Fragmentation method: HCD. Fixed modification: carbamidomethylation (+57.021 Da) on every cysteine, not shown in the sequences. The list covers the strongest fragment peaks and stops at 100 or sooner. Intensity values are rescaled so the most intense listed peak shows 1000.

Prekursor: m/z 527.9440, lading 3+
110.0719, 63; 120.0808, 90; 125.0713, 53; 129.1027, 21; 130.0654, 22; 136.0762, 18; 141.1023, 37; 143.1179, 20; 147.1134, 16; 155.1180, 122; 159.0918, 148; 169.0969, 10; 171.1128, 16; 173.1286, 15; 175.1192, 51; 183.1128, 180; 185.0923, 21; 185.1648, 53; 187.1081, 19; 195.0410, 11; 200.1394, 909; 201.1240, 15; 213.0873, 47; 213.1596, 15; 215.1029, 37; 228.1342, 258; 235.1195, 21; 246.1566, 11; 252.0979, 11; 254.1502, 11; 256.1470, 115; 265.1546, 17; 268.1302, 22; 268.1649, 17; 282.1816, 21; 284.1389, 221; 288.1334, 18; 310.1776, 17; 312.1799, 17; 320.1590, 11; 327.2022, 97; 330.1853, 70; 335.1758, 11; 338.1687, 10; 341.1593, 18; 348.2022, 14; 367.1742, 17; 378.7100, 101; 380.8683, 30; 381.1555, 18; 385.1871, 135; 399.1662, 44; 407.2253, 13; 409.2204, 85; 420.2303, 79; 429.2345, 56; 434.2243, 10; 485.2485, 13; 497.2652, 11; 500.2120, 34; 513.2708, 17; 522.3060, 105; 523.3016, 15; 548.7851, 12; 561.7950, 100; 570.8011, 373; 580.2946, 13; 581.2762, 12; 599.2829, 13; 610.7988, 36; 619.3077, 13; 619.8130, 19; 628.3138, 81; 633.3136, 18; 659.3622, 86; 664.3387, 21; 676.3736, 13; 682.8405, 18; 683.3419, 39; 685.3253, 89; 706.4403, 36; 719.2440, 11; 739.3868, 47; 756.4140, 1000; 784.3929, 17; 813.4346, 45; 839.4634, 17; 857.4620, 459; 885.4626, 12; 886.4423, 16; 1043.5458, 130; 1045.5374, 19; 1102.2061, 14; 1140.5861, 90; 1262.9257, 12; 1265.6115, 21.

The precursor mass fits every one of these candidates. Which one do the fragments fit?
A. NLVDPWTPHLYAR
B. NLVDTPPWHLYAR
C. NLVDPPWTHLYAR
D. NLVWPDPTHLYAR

A; NLVDPWTPHLYAR.

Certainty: confident
Peaks accounted for: 110.0719 is imm H, 136.0762 is imm Y, 159.0918 is imm W, 175.1192 is y1, 185.0923 is int. DP-CO, 185.1648 is int. LV-CO, 187.1081 is int. VD-CO, 200.1394 is a2, 213.0873 is int. DP, 213.1596 is int. LV, 215.1029 is int. VD, 228.1342 is b2, 235.1195 is int. PH, 246.1566 is y2, 284.1389 is int. PW, 288.1334 is int. WT, 310.1776 is b3-NH3, 327.2022 is b3, 330.1853 is y5++, 348.2022 is int. PHL, 367.1742 is int. PWT-H2O, 378.7100 is y6++, 385.1871 is int. PWT, 399.1662 is int. DPW, 409.2204 is y3, 420.2303 is y7-H2O++, 429.2345 is y7++, 485.2485 is int. HLYA, 500.2120 is int. DPWT, 513.2708 is y8-H2O++, 522.3060 is y4, 561.7950 is y9-H2O++, 570.8011 is y9++, 619.3077 is y10-H2O++, 619.8130 is y10-H2O++ isotope, 628.3138 is y10++, 659.3622 is y5, 739.3868 is y6-NH3, 756.4140 is y6, 857.4620 is y7, 1043.5458 is y8, 1140.5861 is y9